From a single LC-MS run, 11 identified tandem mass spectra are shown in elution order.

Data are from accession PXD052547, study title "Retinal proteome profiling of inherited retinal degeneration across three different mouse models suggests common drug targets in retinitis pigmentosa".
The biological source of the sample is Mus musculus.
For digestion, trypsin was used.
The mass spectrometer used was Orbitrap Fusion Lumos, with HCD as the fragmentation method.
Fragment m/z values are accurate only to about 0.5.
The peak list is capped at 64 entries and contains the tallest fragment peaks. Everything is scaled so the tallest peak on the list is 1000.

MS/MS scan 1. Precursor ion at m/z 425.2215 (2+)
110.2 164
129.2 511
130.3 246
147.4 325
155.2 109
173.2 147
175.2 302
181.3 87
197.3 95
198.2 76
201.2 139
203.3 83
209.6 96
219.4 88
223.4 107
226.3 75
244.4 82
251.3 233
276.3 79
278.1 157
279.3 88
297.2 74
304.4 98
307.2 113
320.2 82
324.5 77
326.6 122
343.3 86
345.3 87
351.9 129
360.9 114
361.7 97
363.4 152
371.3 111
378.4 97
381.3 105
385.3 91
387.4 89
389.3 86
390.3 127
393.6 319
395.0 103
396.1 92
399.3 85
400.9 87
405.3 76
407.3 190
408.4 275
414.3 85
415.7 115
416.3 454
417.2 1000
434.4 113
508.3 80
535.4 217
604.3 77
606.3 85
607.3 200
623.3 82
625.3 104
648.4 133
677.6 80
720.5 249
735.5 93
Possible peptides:
  QSVTASEK | 99%
Marked peaks: 147.4: y_1, 276.3: y_2, 363.4: y_3, 434.4: y_4, 535.4: y_5, 129.2: y_1-18, 297.2: b_3-18, 399.3: b_4-17

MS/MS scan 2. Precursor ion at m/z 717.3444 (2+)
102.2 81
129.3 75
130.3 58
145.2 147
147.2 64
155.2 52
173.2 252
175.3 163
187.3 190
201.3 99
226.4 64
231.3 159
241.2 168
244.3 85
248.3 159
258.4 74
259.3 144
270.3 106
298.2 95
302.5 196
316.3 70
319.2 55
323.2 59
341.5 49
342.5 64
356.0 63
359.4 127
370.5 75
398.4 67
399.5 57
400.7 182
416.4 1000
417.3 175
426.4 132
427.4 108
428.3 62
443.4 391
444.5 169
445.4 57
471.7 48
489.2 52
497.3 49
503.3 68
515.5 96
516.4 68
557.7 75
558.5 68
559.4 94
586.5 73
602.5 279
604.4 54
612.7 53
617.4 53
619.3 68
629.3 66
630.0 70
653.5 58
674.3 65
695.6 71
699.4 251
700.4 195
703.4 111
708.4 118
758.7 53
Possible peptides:
  EEGEATNSTVPATK | 99%
Marked peaks: 147.2: y_1, 248.3: y_2, 319.2: y_3, 416.4: y_4, 515.5: y_5, 703.4: y_7, 259.3: b_2, 316.3: b_3, 617.4: b_6, 129.3: y_1-18, 398.4: y_4-18, 241.2: b_2-18, 298.2: b_3-18, 102.2: a_1, 231.3: a_2 or y_2-17, 708.4: precursor-18^2

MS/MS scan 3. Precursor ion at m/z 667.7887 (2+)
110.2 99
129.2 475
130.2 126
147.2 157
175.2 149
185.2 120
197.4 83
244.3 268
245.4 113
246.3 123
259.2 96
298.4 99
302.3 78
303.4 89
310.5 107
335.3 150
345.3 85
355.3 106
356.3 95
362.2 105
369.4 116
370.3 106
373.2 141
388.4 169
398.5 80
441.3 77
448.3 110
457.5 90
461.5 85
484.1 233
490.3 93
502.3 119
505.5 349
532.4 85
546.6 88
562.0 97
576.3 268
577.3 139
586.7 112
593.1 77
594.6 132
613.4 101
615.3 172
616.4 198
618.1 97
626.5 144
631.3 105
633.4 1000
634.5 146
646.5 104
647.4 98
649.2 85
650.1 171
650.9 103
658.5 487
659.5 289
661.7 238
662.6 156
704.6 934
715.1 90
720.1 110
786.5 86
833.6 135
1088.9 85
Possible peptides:
  AGDEEEAGAGLC[Carbamidomethyl]R | 99%
Marked peaks: 175.2: y_1, 335.3: y_2, 448.3: y_3, 505.5: y_4, 576.3: y_5, 633.4: y_6, 704.6: y_7, 833.6: y_8, 546.6: y_10^2, 129.2: b_2, 244.3: b_3, 373.2: b_4, 502.3: b_5, 631.3: b_6, 616.4: y_6-17, 355.3: b_4-18, 613.4: b_6-18, 345.3: a_4, 658.5: precursor-18^2, 634.5: y_6 iso1

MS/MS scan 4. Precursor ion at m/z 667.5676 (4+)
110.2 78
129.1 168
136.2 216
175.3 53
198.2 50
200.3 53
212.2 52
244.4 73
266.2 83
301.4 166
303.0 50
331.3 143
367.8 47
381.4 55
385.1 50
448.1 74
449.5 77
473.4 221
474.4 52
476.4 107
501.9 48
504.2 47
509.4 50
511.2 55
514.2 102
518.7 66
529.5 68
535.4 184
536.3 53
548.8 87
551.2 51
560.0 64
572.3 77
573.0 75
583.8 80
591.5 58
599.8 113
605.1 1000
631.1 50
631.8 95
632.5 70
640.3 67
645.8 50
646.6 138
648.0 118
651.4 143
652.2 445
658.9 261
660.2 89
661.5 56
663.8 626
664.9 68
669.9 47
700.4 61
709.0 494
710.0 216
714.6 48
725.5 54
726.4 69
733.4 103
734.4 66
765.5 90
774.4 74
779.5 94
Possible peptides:
  KM[Oxidation]SIQEYELIHQDKEDESC[Carbamidomethyl]LR | 99%
Marked peaks: 175.3: y_1, 535.4: y_4, 779.5: y_6, 709.0: y_11^2, 473.4: y_11^3, 765.5: y_12^2, 476.4: b_4, 733.4: b_6, 110.2: H immonium, 136.2: Y immonium, 536.3: y_4 iso1

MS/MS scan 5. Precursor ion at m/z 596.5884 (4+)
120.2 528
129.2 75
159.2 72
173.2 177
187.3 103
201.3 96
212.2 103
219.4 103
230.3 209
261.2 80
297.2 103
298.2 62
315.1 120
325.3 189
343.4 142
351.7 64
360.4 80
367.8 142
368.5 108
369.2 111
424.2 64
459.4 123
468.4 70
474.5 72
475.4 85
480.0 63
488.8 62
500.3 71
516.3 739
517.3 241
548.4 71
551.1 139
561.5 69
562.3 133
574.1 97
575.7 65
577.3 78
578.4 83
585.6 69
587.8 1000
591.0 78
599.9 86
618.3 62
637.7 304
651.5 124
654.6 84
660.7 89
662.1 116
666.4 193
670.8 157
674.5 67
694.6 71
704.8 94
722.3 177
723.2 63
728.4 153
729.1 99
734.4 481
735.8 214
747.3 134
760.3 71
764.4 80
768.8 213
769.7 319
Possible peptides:
  GATIPYRPKPASTPVIFAGGQVR | 99%
Marked peaks: 459.4: y_4, 516.3: y_5, 734.4: y_7, 367.8: y_7^2, 129.2: b_2, 230.3: b_3, 343.4: b_4, 212.2: b_3-18, 325.3: b_4-18, 120.2: F immonium, 517.3: y_5 iso1

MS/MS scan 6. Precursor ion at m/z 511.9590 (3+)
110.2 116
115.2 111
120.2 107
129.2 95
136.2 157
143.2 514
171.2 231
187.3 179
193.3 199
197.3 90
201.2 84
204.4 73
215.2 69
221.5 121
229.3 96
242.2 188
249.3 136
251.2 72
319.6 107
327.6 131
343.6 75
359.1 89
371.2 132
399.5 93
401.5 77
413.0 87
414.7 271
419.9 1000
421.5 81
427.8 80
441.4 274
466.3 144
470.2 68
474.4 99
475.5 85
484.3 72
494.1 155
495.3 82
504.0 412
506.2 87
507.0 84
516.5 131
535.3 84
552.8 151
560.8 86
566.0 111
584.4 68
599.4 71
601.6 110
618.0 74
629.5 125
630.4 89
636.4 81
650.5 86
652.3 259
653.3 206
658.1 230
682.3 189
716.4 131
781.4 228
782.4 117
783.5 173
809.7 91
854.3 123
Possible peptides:
  LYHLGIPSHDLLR | 99%
Marked peaks: 401.5: y_3, 516.5: y_4, 327.6: y_5^2, 371.2: y_6^2, 504.0: y_9^2, 629.5: y_11^2, 584.4: b_5, 441.4: b_8^2, 249.3: a_2, 506.2: precursor-18^3, 110.2: H immonium, 136.2: Y immonium

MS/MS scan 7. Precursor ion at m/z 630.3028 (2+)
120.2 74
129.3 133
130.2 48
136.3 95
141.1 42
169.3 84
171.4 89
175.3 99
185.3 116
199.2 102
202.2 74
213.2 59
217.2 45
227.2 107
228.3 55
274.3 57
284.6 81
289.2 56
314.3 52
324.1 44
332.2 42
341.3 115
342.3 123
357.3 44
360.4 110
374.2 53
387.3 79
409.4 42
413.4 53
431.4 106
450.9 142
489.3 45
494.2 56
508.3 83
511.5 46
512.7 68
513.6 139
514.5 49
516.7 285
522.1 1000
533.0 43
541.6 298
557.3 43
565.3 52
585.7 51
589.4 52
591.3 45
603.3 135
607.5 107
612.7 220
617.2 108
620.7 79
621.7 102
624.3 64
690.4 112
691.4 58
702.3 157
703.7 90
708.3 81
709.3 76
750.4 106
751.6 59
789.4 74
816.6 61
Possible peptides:
  SGGASPWWAAGGR | 90%
Marked peaks: 175.3: y_1, 289.2: y_3, 431.4: y_5, 450.9: y_8^2, 202.2: b_3, 413.4: y_5-18, 332.2: a_5, 342.3: b_5-18 or y_4-18, 360.4: y_4 or b_5, 621.7: precursor-18^2

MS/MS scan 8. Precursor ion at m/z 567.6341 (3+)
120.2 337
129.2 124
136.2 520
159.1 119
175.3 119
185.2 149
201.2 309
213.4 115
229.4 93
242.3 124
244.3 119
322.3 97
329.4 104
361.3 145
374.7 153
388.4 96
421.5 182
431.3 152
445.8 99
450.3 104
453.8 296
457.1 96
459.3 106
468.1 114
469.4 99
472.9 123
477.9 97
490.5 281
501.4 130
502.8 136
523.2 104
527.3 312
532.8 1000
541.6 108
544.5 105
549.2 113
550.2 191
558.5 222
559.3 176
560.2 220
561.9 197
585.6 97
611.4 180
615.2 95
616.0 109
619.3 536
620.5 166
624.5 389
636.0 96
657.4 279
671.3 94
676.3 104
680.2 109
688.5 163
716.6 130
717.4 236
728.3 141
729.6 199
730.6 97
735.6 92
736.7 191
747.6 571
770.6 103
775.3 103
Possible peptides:
  LSGAQAELALQEESVR | 99%
Marked peaks: 175.3: y_1, 361.3: y_3, 490.5: y_4, 619.3: y_5, 747.6: y_6, 523.2: y_9^2, 201.2: b_2, 329.4: b_4, 657.4: b_7, 770.6: b_8, 421.5: b_9^2, 477.9: b_10^2, 671.3: b_13^2, 532.8: b_11-18^2, 561.9: precursor-18^3

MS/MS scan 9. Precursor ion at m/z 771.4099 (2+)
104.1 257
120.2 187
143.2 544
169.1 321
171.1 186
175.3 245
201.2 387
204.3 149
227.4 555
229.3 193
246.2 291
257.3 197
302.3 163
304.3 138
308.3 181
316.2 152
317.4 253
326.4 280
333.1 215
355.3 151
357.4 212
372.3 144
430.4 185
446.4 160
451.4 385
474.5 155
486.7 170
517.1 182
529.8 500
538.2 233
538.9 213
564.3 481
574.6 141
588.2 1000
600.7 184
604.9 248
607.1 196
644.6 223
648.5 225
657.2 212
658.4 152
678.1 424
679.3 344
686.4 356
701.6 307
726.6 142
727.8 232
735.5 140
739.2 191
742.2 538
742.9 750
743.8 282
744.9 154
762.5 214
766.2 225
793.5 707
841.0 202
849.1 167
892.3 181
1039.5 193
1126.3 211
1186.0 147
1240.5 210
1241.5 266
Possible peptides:
  DLQQDLQLAAELGK | 99%
Marked peaks: 204.3: y_2, 317.4: y_3, 446.4: y_4, 588.2: y_6, 701.6: y_7, 1186.0: y_11, 229.3: b_2, 357.4: b_3, 201.2: a_2, 762.5: precursor-18^2

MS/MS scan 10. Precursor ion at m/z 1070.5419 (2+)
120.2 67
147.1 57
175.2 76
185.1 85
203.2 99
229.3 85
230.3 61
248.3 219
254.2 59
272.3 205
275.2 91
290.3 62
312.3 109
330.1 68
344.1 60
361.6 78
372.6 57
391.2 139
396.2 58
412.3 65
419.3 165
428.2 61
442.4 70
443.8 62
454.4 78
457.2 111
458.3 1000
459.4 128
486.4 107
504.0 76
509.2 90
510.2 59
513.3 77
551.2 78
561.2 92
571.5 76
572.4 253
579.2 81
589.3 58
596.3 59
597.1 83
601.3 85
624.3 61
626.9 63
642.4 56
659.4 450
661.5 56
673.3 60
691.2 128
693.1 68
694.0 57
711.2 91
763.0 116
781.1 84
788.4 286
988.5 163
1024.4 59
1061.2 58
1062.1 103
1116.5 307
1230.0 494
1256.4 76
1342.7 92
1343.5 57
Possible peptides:
  TTSFC[Carbamidomethyl]NSLIQSLESNPLTK | 99%
Marked peaks: 147.1: y_1, 248.3: y_2, 458.3: y_4, 572.4: y_5, 659.4: y_6, 788.4: y_7, 988.5: y_9, 1116.5: y_10, 1230.0: y_11, 1342.7: y_12, 203.2: b_2, 290.3: b_3, 597.1: b_5, 711.2: b_6, 1024.4: b_9, 344.1: y_3-17, 642.4: y_6-17, 185.1: b_2-18, 272.3: b_3-18, 419.3: b_4-18, 579.2: b_5-18, 693.1: b_6-18, 781.1: b_7-17, 175.2: a_2, 120.2: F immonium, 459.4: y_4 iso1

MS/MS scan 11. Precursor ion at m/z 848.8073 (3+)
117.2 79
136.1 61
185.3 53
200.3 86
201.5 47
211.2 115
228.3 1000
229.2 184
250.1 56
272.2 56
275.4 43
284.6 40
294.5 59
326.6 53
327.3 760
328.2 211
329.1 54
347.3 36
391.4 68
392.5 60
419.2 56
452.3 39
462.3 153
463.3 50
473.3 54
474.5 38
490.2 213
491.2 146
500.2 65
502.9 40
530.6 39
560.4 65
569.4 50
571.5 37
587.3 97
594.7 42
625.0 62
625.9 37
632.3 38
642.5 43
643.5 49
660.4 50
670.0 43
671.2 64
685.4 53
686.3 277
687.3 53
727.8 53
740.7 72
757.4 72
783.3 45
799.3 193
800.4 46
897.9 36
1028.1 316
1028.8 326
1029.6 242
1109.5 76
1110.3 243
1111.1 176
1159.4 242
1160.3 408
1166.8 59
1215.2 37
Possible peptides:
  VQVYPPVGAM[Oxidation]SVLTQLQESLLKK | 90%
Marked peaks: 275.4: y_2, 1028.1: y_19^2, 1159.4: y_21^2, 228.3: b_2, 327.3: b_3, 490.2: b_4, 587.3: b_5, 571.5: y_5-17, 211.2: b_2-17, 473.3: b_4-17, 200.3: a_2, 462.3: a_4, 136.1: Y immonium